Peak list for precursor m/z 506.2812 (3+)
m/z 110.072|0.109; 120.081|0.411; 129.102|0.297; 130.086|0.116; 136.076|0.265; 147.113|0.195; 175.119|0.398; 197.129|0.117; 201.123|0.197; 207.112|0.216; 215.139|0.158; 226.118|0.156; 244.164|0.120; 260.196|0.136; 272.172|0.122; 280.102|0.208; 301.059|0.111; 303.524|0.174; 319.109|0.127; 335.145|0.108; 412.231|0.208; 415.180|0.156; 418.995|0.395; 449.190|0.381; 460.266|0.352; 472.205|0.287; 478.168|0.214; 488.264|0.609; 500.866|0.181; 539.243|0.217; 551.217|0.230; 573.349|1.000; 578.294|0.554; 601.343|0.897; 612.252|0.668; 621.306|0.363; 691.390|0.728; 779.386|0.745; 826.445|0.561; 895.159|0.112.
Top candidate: ARPYLPQIC(+57.02)GTIK
Chance of being right: 0.99
Modified residues: carbamidomethylation on C9
Formula: C68H113N19O18S
Theoretical neutral mass: 1515.8232 Da
Cleavages seen: 6 of 12
Protein's organism: Chlamydomonas reinhardtii
Peak assignments:
m/z 129.102: y1-H2O
m/z 130.086: y1-NH3
m/z 136.076: Imm-Y
m/z 147.113: y1
m/z 201.123: y4-NH3²⁺
m/z 260.196: y2
m/z 460.266: a4
m/z 488.264: b4
m/z 573.349: a5
m/z 578.294: y5
m/z 601.343: b5
m/z 691.390: y6
m/z 826.445: b7

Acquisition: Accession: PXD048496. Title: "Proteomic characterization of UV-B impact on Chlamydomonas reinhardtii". Sample organism: Chlamydomonas reinhardtii. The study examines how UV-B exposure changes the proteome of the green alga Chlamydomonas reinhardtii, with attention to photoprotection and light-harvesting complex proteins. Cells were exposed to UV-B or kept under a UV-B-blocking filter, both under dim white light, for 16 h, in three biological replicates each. Cells disrupted with glass beads; membrane-enriched pellet solubilized in SDS/Laemmli, stacked in NuPAGE gel, in-gel trypsin digestion; nanoLC-MS/MS on a C18 column with 120-min gradient, Q Exactive HF, label-free. Experimental condition: material: cells, membrane-enriched pellet; treatment: control (UV-B blocked); time: 16 h; medium: High Salt Medium. Cleaved with trypsin. MS/MS acquired on Q Exactive HF.